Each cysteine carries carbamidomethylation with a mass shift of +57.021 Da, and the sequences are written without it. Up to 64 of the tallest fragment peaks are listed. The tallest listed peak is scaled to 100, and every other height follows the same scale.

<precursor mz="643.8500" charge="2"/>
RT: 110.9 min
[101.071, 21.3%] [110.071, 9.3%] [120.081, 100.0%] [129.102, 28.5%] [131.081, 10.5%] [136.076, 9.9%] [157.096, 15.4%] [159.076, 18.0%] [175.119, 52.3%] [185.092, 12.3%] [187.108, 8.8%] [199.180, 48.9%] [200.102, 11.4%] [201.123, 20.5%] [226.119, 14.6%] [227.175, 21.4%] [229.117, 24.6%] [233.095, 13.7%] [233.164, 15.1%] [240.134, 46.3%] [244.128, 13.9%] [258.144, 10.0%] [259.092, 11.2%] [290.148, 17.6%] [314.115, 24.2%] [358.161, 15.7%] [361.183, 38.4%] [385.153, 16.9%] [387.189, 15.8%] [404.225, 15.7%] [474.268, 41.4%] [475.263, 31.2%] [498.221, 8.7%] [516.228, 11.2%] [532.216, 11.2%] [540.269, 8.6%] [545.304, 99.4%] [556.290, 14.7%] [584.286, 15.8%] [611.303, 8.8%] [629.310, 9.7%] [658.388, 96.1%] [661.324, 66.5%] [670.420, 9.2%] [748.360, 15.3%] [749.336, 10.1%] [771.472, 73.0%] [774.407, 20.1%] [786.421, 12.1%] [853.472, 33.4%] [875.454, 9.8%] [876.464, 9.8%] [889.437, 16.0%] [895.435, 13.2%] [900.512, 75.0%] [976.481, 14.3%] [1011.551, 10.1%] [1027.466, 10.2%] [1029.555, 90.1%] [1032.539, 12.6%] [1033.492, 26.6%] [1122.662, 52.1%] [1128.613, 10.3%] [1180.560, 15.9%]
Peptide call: ASVEELLAIADR (99%)
Modified residues: none; Molecular formula: C55H95N15O20; Error: -1.8 ppm; Share of listed intensity explained: 54%; Protein match: Transcription factor (pRL100006, Q1M8C0); Residues: 47-58
Peak labels:
[101.071, 21.3%] [n/a] [110.071, 9.3%] [n/a] [120.081, 100.0%] [n/a] [129.102, 28.5%] [n/a] [131.081, 10.5%] [a2] [136.076, 9.9%] [n/a] [157.096, 15.4%] [n/a] [159.076, 18.0%] [b2] [175.119, 52.3%] [y1] [185.092, 12.3%] [n/a] [187.108, 8.8%] [SV internal] [199.180, 48.9%] [LL-CO internal] [200.102, 11.4%] [n/a] [201.123, 20.5%] [VE-CO internal] [226.119, 14.6%] [n/a] [227.175, 21.4%] [LL internal] [229.117, 24.6%] [VE internal] [233.095, 13.7%] [n/a] [233.164, 15.1%] [n/a] [240.134, 46.3%] [b3-H2O] [244.128, 13.9%] [n/a] [258.144, 10.0%] [b3] [259.092, 11.2%] [EE internal] [290.148, 17.6%] [y2] [314.115, 24.2%] [n/a] [358.161, 15.7%] [VEE internal] [361.183, 38.4%] [y3] [385.153, 16.9%] [n/a] [387.189, 15.8%] [b4] [404.225, 15.7%] [n/a] [474.268, 41.4%] [y4] [475.263, 31.2%] [n/a] [498.221, 8.7%] [b5-H2O] [516.228, 11.2%] [b5] [532.216, 11.2%] [n/a] [540.269, 8.6%] [n/a] [545.304, 99.4%] [y5] [556.290, 14.7%] [n/a] [584.286, 15.8%] [n/a] [611.303, 8.8%] [b6-H2O] [629.310, 9.7%] [b6] [658.388, 96.1%] [y6] [661.324, 66.5%] [n/a] [670.420, 9.2%] [n/a] [748.360, 15.3%] [n/a] [749.336, 10.1%] [n/a] [771.472, 73.0%] [y7] [774.407, 20.1%] [n/a] [786.421, 12.1%] [n/a] [853.472, 33.4%] [n/a] [875.454, 9.8%] [n/a] [876.464, 9.8%] [n/a] [889.437, 16.0%] [n/a] [895.435, 13.2%] [n/a] [900.512, 75.0%] [y8] [976.481, 14.3%] [n/a] [1011.551, 10.1%] [y9-H2O] [1027.466, 10.2%] [n/a] [1029.555, 90.1%] [y9] [1032.539, 12.6%] [n/a] [1033.492, 26.6%] [n/a] [1122.662, 52.1%] [n/a] [1128.613, 10.3%] [y10] [1180.560, 15.9%] [n/a]
Probably co-isolated: EMAAFAQFGSDLDAATQR, charge 3, m/z 643.63; its peaks: y3 404.225; y4 475.263; y6 661.324; y7 774.407; y8 889.437; y10 1033.492; y11 1180.560

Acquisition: The protease used was trypsin. Fragmentation by HCD; spectra measured on Orbitrap Exploris 480.